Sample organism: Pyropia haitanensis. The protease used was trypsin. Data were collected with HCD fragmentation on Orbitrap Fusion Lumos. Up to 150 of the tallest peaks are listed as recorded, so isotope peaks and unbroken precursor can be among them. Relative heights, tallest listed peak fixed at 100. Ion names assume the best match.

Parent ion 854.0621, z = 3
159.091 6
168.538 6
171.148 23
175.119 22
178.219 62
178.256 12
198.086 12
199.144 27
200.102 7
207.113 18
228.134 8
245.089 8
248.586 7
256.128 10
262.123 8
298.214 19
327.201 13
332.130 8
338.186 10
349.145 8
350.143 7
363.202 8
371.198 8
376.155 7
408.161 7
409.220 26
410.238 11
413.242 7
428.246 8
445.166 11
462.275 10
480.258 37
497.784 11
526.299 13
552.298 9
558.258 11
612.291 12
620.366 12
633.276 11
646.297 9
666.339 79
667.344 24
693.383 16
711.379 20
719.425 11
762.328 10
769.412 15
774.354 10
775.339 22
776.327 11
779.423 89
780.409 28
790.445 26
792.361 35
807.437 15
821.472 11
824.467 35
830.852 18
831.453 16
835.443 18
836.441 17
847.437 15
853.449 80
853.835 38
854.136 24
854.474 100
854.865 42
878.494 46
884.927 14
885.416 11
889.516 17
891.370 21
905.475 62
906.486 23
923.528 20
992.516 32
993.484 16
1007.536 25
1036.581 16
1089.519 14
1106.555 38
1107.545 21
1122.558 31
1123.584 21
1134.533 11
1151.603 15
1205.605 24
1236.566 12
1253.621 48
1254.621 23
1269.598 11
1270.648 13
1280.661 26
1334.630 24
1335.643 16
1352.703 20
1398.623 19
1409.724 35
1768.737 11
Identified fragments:
ion	m/z
y_1+	175.119
y_2+	338.186
y_3+	409.220
y_4+	480.258
y_5+	666.339
y_6+	779.423
y_7+	878.494
y_8+	1007.536
y_9+	1122.558
y_10+	1269.598
y_11+	1398.623
y_15++	884.927
b_7+	792.361
y_10-CH4SO+	1205.605
y_21-NH3++	1236.566
b_3-NH3+	332.130
b_7-H2O+	774.354
b_7-NH3+	775.339
a_2+	207.113
int VEM[+15.9949]	376.155
int NTDN	445.166
W immonium	159.091
y_5+ 13C	667.344
Interpretation: AYNTDNLPSSVEM[+15.9949]DEVIWAAYR
Confidence: secure, 99%
Modified residues: oxidation on M13
Formula: C112H166N28O39S
Calculated mass: 2559.1588 Da
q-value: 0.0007
Protein: Phycobilisome rod-core linker polypeptide (cpcG, M9PRA9)
Residues whose order the peaks leave open: A1-L7, P8-V11